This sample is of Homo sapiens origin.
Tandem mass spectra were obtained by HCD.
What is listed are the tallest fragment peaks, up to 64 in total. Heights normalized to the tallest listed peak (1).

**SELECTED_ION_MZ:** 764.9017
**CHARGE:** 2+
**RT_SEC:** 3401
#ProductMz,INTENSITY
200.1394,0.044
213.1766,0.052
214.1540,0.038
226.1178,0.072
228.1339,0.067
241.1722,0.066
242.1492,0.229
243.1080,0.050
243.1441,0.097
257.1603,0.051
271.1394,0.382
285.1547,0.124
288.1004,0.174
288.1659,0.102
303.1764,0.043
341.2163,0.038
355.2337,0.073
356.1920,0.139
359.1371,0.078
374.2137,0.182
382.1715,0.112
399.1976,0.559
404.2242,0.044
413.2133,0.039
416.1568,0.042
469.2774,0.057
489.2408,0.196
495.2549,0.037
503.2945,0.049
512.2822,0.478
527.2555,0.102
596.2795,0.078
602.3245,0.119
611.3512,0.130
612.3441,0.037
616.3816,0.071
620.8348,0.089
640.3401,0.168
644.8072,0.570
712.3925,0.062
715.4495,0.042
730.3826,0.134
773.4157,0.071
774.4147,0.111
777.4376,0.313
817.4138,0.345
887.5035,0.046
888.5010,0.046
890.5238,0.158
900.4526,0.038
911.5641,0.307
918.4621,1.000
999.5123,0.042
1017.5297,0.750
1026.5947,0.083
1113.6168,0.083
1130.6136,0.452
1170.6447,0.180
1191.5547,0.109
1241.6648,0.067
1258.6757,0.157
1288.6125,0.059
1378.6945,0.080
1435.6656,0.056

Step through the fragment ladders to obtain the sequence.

The neutral mass is 1527.789 Da for the 2+ precursor at m/z 764.9017.

Starting from water plus a proton (19.018), the y series reads from the C-terminus:
y2 303.1764: +284.1586 = maybe Q + R; order not shown
y3 374.2137: +71.0373 = A
y4 489.2408: +115.0271 = D
y5 602.3245: +113.0837 = L/I
y6 730.3826: +128.0581 = Q
y7 817.4138: +87.0312 = S
y8 918.4621: +101.0483 = T
y9 1017.5297: +99.0676 = V
y10 1130.6136: +113.0839 = L/I
y11 1258.6757: +128.0621 = Q
From the final y ion to the full peptide (MH+): 270.12 = a stretch that the mass alone does not identify

b ladder, read from the N-terminal end, beginning with a proton (1.007):
b2 271.1394: +270.1321 = maybe N + R; order not shown
b3 399.1976: +128.0582 = Q
b4 512.2822: +113.0846 = L/I
b5 611.3512: +99.0690 = V
b6 712.3925: +101.0413 = T

So far the sequence reads {270.1321}QLVTSQLDA{284.1586}, with masses in place of the unread parts. Mass does not tell L from I, so L stands for either.

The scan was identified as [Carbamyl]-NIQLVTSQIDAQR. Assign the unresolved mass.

270.1321: [Carbamyl]-NI, 270.133 by calculation
284.1586: QR, 284.160 by calculation
Whole peptide: calculated 1527.801 Da, measured 1527.789.

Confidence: very likely
Fragment assignments: {"214.1540": "internal IQ-28", "242.1492": "internal IQ", "243.1441": "a(2)", "271.1394": "b(2)", "303.1764": "y(2)", "341.2163": "internal QLV", "355.2337": "internal IQL", "374.2137": "y(3)", "382.1715": "b(3)-17", "399.1976": "b(3)", "489.2408": "y(4)", "495.2549": "b(4)-17", "512.2822": "b(4)", "602.3245": "y(5)", "611.3512": "b(5)", "620.8348": "y(11)-18^2", "712.3925": "b(6)", "730.3826": "y(6)", "817.4138": "y(7)", "900.4526": "y(8)-18", "918.4621": "y(8)", "999.5123": "y(9)-18", "1017.5297": "y(9)", "1130.6136": "y(10)", "1258.6757": "y(11)"}